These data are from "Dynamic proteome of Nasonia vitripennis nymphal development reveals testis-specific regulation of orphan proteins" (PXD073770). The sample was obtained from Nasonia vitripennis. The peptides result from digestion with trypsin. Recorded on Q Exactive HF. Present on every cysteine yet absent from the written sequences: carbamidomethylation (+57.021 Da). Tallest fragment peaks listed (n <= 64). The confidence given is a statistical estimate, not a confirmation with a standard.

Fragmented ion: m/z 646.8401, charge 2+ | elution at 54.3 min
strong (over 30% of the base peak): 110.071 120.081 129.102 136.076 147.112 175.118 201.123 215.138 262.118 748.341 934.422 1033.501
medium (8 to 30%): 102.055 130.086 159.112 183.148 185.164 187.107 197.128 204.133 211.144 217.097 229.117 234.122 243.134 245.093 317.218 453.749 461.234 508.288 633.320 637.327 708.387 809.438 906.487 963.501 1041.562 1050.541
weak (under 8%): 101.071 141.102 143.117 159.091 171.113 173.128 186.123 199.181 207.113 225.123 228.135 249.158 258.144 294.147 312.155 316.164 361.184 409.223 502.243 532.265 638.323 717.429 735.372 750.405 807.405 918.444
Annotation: [(102.055, "a(1)+"), (129.102, "y(1)-H2O+"), (130.086, "y(1)-NH3+"), (136.076, "imm(Y)"), (147.112, "y(1)+"), (186.123, "y(2)-H2O+"), (187.107, "y(2)-NH3+"), (204.133, "y(2)+"), (215.138, "a(2)+"), (225.123, "b(2)-H2O+"), (243.134, "b(2)+"), (258.144, "internal-LSG"), (312.155, "b(3)-H2O+"), (317.218, "y(3)+"), (453.749, "y(8)++"), (638.323, "p-NH3++"), (708.387, "y(6)+"), (748.341, "b(7)+"), (809.438, "y(7)+"), (906.487, "y(8)+"), (963.501, "y(9)+"), (1033.501, "y(10)-NH3+"), (1050.541, "y(10)+")]
Suggested sequence: ELSGPTYEVLGK
Probability: 99%
Competing matches: none
PTMs: none
Theoretical neutral mass: 1291.6660 Da
Precursor error: -0.3 ppm
Intensity explained: 44%
Bond coverage: 9 of 11
Taxon: Nasonia vitripennis
Precursor neutral mass: 1291.666 Da
Residues whose order the peaks leave open: E1-L2, E8-V9
Apparently also in the isolation window: FNVWDTAGQEK, charge 2, m/z 647.81; its peaks: b(2)+ 262.118, b(3)+ 361.184, y(4)+ 461.234, y(6)+ 633.320, y(8)+ 934.422